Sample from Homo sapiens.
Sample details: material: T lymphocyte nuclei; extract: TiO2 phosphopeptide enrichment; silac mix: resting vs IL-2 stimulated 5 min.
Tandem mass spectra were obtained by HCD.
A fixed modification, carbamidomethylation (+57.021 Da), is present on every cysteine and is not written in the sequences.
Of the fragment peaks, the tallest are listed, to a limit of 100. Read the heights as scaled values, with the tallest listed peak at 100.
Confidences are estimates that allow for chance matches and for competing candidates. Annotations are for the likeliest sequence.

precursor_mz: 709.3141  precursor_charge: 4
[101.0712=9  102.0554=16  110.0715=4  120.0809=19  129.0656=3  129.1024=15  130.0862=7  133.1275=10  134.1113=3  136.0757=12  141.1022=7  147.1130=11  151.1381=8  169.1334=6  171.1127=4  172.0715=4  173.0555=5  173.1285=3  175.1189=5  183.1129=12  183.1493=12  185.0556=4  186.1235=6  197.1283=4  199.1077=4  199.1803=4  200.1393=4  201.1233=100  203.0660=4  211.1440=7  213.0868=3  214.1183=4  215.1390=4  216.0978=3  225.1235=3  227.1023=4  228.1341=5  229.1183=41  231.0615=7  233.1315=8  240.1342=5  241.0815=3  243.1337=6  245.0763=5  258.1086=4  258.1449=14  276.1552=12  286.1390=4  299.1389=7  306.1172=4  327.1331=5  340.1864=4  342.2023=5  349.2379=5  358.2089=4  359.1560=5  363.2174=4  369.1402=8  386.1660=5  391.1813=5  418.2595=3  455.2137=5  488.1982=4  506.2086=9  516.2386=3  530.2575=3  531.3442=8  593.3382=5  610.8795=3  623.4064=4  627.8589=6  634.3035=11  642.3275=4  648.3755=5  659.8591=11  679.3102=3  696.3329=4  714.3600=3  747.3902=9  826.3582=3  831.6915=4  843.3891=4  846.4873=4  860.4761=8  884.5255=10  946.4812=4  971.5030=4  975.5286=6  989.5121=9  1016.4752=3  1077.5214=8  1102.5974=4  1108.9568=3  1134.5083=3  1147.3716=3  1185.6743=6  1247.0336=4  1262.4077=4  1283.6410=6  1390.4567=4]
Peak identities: 201.1233 -> a2+; 229.1183 -> b2+; 102.0554 -> imm(E); 129.1024 -> y1-H2O+; 258.1449 -> y2-H2O+; 276.1552 -> y2+; 634.3035 -> y5+; 147.1130 -> y1+; 506.2086 -> y4+; 989.5121 -> y8+; 747.3902 -> y6+; 101.0712 -> imm(Q); 860.4761 -> y7+; 130.0862 -> y1-NH3+; 342.2023 -> b3+; 359.1560 -> int(KDD); 391.1813 -> y3+; 971.5030 -> y8-H2O+; 1247.0336 -> y21++; 1102.5974 -> y9+; 488.1982 -> y4-H2O+; 831.6915 -> y21+++
Assignment: DLLDDDDN(+0.98)EDRGDDQLELIKDDEK (low); or DLLDDDDNEDRGDDQ(+0.98)LELIKDDEK (very low); or DLLDDDDNEDRGDDQLELIKDDEK with an M+1 precursor (very low)
Protein match: Heterogeneous nuclear ribonucleoproteins C1/C2 (HNRNPC, P07910) | Residues: 265-288 | Species: Homo sapiens | Measured neutral mass: 2833.227 Da